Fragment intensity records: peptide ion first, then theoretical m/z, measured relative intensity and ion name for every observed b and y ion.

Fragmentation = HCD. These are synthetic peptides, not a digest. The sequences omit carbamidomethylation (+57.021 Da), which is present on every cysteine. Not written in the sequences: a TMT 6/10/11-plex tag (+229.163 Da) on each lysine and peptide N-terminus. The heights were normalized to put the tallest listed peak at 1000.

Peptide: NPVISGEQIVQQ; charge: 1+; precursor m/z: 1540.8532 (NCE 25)
275.135(20) = y(2)
344.213(240) = b(1)
374.203(20) = y(3)
441.266(30) = b(2)
540.334(270) = b(3)
615.346(30) = y(5)
653.418(690) = b(4)
740.450(320) = b(5)
797.472(80) = b(6)
888.442(70) = y(8)
926.514(370) = b(7)
1001.526(60) = y(9)
1054.573(510) = b(8)
1167.657(950) = b(9)
1197.647(350) = y(11)
1266.725(1000) = b(10)
1394.784(690) = b(11)

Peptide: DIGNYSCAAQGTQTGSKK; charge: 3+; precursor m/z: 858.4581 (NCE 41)
345.197(1000) = b(1)
376.276(240) = y(1)
458.281(260) = b(2)
489.821(100) = y(5)++
515.303(270) = b(3)
553.850(70) = y(6)++
604.374(80) = y(7)++
629.346(870) = b(4)
632.885(80) = y(8)++
696.914(70) = y(9)++
733.534(70) = y(2)
792.409(340) = b(5)
820.566(80) = y(3)
877.587(240) = y(4)
879.441(260) = b(6)
978.635(210) = y(5)
1039.472(160) = b(7)
1110.509(130) = b(8)
1181.546(130) = b(9)
1207.741(60) = y(7)
1264.763(100) = y(8)

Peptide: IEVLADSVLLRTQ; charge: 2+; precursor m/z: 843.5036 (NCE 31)
147.076(40) = y(1)
248.124(100) = y(2)
343.254(450) = b(1)
404.225(80) = y(3)
472.297(570) = b(2)
517.309(60) = y(4)
571.365(360) = b(3)
630.393(70) = y(5)
684.449(310) = b(4)
719.945(350) = b(11)++
729.462(60) = y(6)
755.486(140) = b(5)
770.469(300) = b(12)++
816.494(1000) = y(7)
870.513(790) = b(6)
931.521(160) = y(8)
957.545(130) = b(7)
1002.558(250) = y(9)
1056.614(120) = b(8)
1115.642(250) = y(10)
1169.698(120) = b(9)
1214.710(200) = y(11)
1282.782(40) = b(10)
1343.753(350) = y(12)

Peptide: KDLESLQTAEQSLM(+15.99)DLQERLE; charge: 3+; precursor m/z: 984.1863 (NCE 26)
351.731(333) = b(2)++
417.246(167) = y(3)
546.288(167) = y(4)
572.853(167) = b(6)++
636.882(500) = b(7)++
674.347(333) = y(5)
687.406(333) = b(8)++
722.924(500) = b(9)++
787.431(1000) = y(6)
851.475(667) = b(11)++
894.991(333) = b(12)++
902.458(167) = y(7)
951.533(167) = b(13)++
1025.051(167) = b(14)++
1049.493(167) = y(8)
1082.564(333) = b(15)++
1139.106(167) = b(16)++
1249.609(167) = y(10)

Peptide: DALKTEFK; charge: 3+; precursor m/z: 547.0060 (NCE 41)
345.197(1000) = b(1)
376.276(630) = y(1)
416.234(640) = b(2)
443.792(180) = b(4)++
494.316(100) = b(5)++
523.344(600) = y(2)
529.318(480) = b(3)
555.850(170) = y(5)++
558.837(420) = b(6)++
612.392(160) = y(6)++
632.371(160) = b(7)++
647.910(570) = y(7)++
652.387(350) = y(3)
753.434(690) = y(4)
886.576(60) = b(4)

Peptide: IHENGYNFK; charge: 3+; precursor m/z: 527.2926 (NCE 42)
240.660(400) = b(2)++
262.176(10) = y(2)++
305.182(370) = b(3)++
343.254(810) = b(1)
362.203(470) = b(4)++
376.276(1000) = y(1)
390.714(760) = b(5)++
480.313(950) = b(2)
523.344(560) = y(2)
609.356(180) = b(3)
637.387(450) = y(3)
723.399(100) = b(4)
780.420(140) = b(5)
800.450(30) = y(4)
857.472(40) = y(5)

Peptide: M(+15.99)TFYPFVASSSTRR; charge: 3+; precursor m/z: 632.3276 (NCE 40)
166.114(30) = y(2)++
175.119(1000) = y(1)
216.638(10) = y(3)++
260.154(30) = y(4)++
303.670(70) = y(5)++
331.220(70) = y(2)
347.186(80) = y(6)++
377.206(110) = b(1)
382.704(190) = y(7)++
432.238(120) = y(8)++
478.253(340) = b(2)
505.773(50) = y(9)++
519.300(30) = y(4)
554.299(530) = y(10)++
606.332(120) = y(5)
625.322(640) = b(3)
635.831(120) = y(11)++
693.364(240) = y(6)
709.365(580) = y(12)++
759.889(130) = y(13)++
764.401(410) = y(7)
788.385(890) = b(4)
863.469(170) = y(8)
1010.538(90) = y(9)
1032.506(140) = b(6)
1107.591(270) = y(10)
1270.654(20) = y(11)
1518.770(30) = y(13)

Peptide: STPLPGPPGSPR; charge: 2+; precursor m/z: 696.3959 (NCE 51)
175.119(360) = y(1)
272.172(340) = y(2)
305.669(30) = y(6)++
317.202(1000) = b(1)
334.180(10) = y(7)++
359.204(70) = y(3)
416.225(60) = y(4)
418.250(970) = b(2)
513.278(180) = y(5)
515.303(40) = b(3)
610.331(160) = y(6)
628.387(430) = b(4)
667.352(120) = y(7)
725.440(30) = b(5)
764.405(270) = y(8)
782.461(160) = b(6)
877.489(20) = y(9)
974.542(80) = y(10)

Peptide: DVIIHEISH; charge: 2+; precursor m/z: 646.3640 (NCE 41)
156.077(680) = y(1)
243.109(220) = y(2)
345.197(180) = b(1)
404.250(140) = b(5)++
444.266(390) = b(2)
468.771(60) = b(6)++
557.350(920) = b(3)
670.434(1000) = b(4)
807.493(110) = b(5)
936.535(90) = b(6)